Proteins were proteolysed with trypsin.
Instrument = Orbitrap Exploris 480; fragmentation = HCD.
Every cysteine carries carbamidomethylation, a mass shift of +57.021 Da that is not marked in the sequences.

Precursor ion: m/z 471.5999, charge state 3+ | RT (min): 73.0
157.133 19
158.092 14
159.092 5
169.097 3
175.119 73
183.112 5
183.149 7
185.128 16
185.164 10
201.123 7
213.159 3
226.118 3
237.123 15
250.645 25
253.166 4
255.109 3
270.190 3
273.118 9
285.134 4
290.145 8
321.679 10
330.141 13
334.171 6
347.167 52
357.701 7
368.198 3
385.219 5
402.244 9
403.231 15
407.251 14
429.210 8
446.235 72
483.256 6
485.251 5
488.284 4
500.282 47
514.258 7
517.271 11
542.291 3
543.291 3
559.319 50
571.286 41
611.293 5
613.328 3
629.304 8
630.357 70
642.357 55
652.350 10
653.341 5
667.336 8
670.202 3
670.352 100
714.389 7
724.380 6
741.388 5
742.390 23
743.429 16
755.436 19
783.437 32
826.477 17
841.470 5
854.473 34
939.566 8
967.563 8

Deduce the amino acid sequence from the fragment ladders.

Since the precursor at m/z 471.5999 has charge 3+, its neutral mass is 1411.778 Da.

y series, reading in from the C-terminus, initial value water plus a proton (19.018):
y1 175.119: +156.101 = R
y2 290.145: +115.026 = D
y3 347.167: +57.022 = G
y4 446.235: +99.068 = V
y5 559.319: +113.084 = L/I
y6 630.357: +71.038 = A
Difference between MH+ and the last y ion: 782.43 = an open gap

b ladder, read from the N-terminal end, beginning with a proton (1.007):
b2 270.190: +269.183 = tentatively L/I + R, order unknown
b3 385.219: +115.029 = D
b4 514.258: +129.039 = E
b5 571.286: +57.028 = G
b6 670.352: +99.066 = V
b7 783.437: +113.085 = L/I
b8 854.473: +71.036 = A
b9 967.563: +113.090 = L/I

Combined: [gap 269.183]DEGVLALVGDR. These steps give only the mass of each gap. Leu and Ile weigh the same, so both are written L.

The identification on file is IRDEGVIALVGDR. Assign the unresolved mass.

IR accounts for the 269.183 gap (calc. 269.185).
The whole peptide comes to 1411.778 Da, against 1411.778 measured.

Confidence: secure, 99%
Ions assigned: 157.133 [IA-CO internal], 158.092 [y1-NH3], 175.119 [y1], 185.128 [IA internal], 185.164 [VI-CO internal], 213.159 [VI internal], 253.166 [b2-NH3], 270.190 [b2], 273.118 [y2-NH3], 290.145 [y2], 330.141 [y3-NH3], 347.167 [y3], 385.219 [b3], 429.210 [y4-NH3], 446.235 [y4], 514.258 [b4], 542.291 [y5-NH3], 543.291 [a5], 559.319 [y5], 571.286 [b5], 613.328 [y6-NH3], 630.357 [y6], 642.357 [a6], 670.352 [b6], 755.436 [a7], 783.437 [b7], 826.477 [a8], 854.473 [b8], 939.566 [a9], 967.563 [b9]
Probably co-isolated: RLHMELIDLNR (3+), giving 402.244 [y3], 407.251 [b3], 517.271 [y4], 667.336 [b5]